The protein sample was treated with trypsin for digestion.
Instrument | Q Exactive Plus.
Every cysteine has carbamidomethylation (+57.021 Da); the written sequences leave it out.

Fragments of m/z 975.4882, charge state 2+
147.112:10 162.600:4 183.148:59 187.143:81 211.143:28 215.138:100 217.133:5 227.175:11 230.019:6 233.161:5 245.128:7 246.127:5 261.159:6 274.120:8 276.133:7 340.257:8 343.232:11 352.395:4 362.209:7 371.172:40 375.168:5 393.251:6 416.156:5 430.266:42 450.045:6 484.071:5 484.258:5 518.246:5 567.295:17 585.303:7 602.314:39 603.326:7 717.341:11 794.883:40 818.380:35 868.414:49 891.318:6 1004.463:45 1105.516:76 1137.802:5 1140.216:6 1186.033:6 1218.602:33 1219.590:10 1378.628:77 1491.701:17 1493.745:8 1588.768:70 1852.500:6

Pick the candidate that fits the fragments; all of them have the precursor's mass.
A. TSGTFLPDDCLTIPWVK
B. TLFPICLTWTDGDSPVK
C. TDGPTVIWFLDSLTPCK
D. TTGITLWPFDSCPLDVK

B, sequence TLFPICLTWTDGDSPVK. Matched b and y ions by option: 1 for A, 16 for B, 1 for C and 2 for D.

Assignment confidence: confident
Assignments:
y(1)	147.112
y(3)	343.232
y(4)	430.266
y(6)	602.314
y(7)	717.341
y(8)	818.380
y(9)	1004.463
y(10)	1105.516
y(11)	1218.602
y(12)	1378.628
y(13)	1491.701
y(14)	1588.768
y(14)(2+)	794.883
y(15)(2+)	868.414
b(2)	215.138
b(3)	362.209
a(2)	187.143
internal PI-CO	183.148
internal PI	211.143
internal FP-CO	217.133
internal FP	245.128
internal IC-CO	246.127
internal LF	261.159
internal IC	274.120
internal PIC	371.172
internal CLT	375.168
internal PICL	484.258
internal FPIC	518.246
internal PICLT	585.303